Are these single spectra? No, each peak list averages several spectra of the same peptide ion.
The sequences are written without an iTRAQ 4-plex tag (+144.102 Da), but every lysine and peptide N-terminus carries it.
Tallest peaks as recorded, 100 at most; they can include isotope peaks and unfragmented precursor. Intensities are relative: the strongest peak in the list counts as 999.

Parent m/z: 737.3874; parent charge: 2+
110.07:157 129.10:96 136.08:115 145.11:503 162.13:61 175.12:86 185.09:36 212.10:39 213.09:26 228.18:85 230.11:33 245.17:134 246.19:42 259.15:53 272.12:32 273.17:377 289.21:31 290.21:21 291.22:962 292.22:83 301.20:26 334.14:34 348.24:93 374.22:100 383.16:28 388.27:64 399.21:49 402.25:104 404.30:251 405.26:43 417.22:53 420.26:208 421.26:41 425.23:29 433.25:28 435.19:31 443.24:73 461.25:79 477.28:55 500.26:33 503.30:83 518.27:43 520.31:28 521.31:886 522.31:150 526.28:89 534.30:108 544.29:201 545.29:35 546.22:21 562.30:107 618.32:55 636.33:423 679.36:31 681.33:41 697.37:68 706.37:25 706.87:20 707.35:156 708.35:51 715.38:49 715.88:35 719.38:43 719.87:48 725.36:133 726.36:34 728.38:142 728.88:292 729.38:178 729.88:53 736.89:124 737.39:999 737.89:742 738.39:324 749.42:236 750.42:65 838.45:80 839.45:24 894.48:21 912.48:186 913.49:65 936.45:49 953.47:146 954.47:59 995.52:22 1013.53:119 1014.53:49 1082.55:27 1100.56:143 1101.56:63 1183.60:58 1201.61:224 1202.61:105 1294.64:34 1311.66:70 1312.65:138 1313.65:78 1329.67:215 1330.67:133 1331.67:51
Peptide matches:
- QTSTYIDTEK (confidence 99%)
Elemental formula: C58[13C]6H104N14[15N]2O23
Monoisotopic mass: 1472.7602 Da
Bond coverage: 9 of 9
From protein: Cytoadherence-linked asexual protein 3.1 (CLAG3.1, O77310)
Protein positions: 1380-1389
Labelled peaks: Imm-Y (136.08) | cleaved tag (145.11) | a1 (245.17) | b1 (273.17) | y1 (291.22) | y1 13C (292.22) | b2 (374.22) | y2-H2O (402.25) | y2 (420.26) | y2 13C (421.26) | a3 (433.25) | b3-H2O (443.24) | b3 (461.25) | y3-H2O (503.30) | y3 (521.31) | y3 13C (522.31) | a4 (534.30) | b4-H2O (544.29) | b4-H2O 13C (545.29) | b4 (562.30) | y4-H2O (618.32) | y4 (636.33) | a5 (697.37) | b5-H2O (707.35) | b5-H2O 13C (708.35) | b5 (725.36) | b5 13C (726.36) | precursor-H2O++ (728.38) | precursor-NH3++ (728.88) | precursor-NH3++ 13C (729.38) | precursor-NH3++ 13C2 (729.88) | precursor++ (737.39) | precursor++ 13C (737.89) | precursor++ 13C2 (738.39) | y5 (749.42) | y5 13C (750.42) | b6 (838.45) | b6 13C (839.45) | y6-H2O (894.48) | y6 (912.48) | y6 13C (913.49) | b7-NH3 (936.45) | b7 (953.47) | b7 13C (954.47) | y7-H2O (995.52) | y7 (1013.53) | y7 13C (1014.53) | y8-H2O (1082.55) | y8 (1100.56) | y8 13C (1101.56) | y9 (1201.61) | y9 13C (1202.61)

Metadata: Sample from Plasmodium falciparum. Precursor fragmentation: HCD.